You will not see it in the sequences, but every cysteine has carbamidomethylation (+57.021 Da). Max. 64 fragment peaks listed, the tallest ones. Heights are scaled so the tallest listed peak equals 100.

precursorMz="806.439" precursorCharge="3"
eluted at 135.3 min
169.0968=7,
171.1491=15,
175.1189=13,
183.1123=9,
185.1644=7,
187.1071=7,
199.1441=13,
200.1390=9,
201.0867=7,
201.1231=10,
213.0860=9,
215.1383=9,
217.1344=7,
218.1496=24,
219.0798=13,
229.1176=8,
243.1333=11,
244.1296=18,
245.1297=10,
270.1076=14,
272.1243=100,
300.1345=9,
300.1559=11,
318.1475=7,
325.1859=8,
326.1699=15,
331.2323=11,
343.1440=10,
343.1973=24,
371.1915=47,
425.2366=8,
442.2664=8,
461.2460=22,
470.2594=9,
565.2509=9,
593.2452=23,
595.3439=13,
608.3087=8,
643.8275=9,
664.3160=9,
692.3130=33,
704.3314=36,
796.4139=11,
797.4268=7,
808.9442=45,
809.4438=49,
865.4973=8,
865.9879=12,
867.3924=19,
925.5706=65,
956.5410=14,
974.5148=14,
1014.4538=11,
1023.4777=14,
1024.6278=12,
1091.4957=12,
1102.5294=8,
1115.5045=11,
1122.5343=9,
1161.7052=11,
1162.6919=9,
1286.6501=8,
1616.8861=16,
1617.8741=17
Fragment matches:
| m/z | ion |
|---|---|
| 218.1496 | y2 |
| 331.2323 | y3 |
| 925.5706 | y9 |
| 1024.6278 | y10 |
| 1161.7052 | y11 |
| 1616.8861 | y15 |
| 808.9442 | y15²⁺ |
| 865.4973 | y16²⁺ |
| 974.5148 | y18²⁺ |
| 272.1243 | b3 |
| 371.1915 | b4 |
| 470.2594 | b5 |
| 200.1390 | y2-H2O |
| 201.1231 | y2-NH3 |
| 244.1296 | a3 |
| 343.1973 | a4 |
| 442.2664 | a5 |
| 270.1076 | PGD internal |
| 300.1345 | VSM-H2O internal |
| 318.1475 | VSM internal |
| 593.2452 | PGDWH internal |
| 595.3439 | PLAELA internal |
| 692.3130 | PGDWHV internal |
| 809.4438 | y15²⁺+i |
First choice: GDVVVSMLPGDWHVPLAELAIAK (90%)
Modifications: none
Theoretical neutral mass: 2416.2825 Da
Bond coverage: 10 of 22
Protein's organism: Ruegeria pomeroyi
Measured neutral mass: 2416.295 Da

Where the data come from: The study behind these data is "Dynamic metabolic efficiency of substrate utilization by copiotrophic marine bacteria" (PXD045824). Organisms in this study: Alteromonas macleodii and Ruegeria pomeroyi DSS-3. The sample: strain: DSS-3; material: cells; medium: glucose + acetate. Cleavage enzyme: trypsin. Acquisition instrument: Orbitrap Fusion.